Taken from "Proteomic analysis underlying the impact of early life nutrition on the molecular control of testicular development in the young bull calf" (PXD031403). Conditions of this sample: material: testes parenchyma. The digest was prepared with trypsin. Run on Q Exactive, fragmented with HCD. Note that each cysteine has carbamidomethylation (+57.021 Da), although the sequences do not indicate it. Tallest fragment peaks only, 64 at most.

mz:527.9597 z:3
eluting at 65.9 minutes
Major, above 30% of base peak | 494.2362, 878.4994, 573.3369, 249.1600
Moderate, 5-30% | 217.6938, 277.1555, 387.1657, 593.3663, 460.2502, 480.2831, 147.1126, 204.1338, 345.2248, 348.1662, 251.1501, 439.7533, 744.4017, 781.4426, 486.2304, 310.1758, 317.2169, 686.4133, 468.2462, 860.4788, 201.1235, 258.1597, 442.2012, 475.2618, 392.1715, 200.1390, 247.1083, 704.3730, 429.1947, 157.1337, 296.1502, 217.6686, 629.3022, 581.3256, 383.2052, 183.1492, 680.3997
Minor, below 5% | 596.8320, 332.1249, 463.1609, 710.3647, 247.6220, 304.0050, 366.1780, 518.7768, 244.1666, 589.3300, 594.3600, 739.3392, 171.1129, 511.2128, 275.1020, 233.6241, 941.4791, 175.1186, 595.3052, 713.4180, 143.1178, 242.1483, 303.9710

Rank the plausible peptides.
HLDQPLPTVIGTYK, confident

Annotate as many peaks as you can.
  147.1126 y1
  247.6220 b4²⁺
  251.1501 b2
  296.1502 b5²⁺
  310.1758 y2
  348.1662 b3-H2O
  366.1780 b3
  439.7533 y8²⁺
  468.2462 y4
  494.2362 b4
  581.3256 y5
  680.3997 y6
  704.3730 b6
  781.4426 y7
  878.4994 y8

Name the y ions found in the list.
y1, y2, y4, y5, y6, y7 and y8.

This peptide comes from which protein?
p125 (XPC, E1BDJ1), residues 621 to 634.